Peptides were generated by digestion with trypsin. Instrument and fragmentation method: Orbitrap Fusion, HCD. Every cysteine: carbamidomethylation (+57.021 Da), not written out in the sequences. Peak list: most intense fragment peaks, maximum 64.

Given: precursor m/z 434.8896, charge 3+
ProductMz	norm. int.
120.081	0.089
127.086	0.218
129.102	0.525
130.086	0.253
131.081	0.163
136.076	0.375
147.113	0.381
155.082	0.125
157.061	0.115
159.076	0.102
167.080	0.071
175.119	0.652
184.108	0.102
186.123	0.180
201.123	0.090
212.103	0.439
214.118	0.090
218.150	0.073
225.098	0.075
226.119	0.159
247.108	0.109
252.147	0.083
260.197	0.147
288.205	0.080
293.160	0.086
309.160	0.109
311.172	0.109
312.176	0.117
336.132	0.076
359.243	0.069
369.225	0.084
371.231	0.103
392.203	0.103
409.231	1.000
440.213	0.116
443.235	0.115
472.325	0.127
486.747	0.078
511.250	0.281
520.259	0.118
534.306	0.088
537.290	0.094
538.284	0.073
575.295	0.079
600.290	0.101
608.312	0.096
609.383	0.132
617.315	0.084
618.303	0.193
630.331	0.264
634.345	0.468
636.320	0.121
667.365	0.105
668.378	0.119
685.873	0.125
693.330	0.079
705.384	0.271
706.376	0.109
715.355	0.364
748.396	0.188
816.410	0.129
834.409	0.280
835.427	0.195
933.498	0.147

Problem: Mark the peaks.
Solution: [(175.119, "y1 +R"), (312.176, "y2 +H"), (409.231, "y3 +P"), (537.290, "y4 +Q"), (634.345, "y5 +P"), (705.384, "y6 +A"), (834.409, "y7 +E"), (933.498, "y8 +V"), (159.076, "b2 +AS"), (392.203, "y3-17"), (520.259, "y4-17"), (617.315, "y5-17"), (309.160, "y5-17^2+"), (816.410, "y7-18"), (131.081, "a2"), (311.172, "internal PNV"), (440.213, "internal PNVE"), (511.250, "internal PNVEA")]

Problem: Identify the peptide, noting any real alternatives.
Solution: ASPNVEAPQPHR (confidence 99%)

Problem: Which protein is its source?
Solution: Lipopolysaccharide-responsive and beige-like anchor protein (LRBA, P50851), residues 1260 to 1271.

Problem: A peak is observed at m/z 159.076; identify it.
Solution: m/z 159.076 is labelled b2, which refers to the first 2 residues (AS), charge 1+.

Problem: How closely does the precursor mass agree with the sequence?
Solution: Compared with the calculated m/z (434.8898), the error amounts to -0.5 ppm.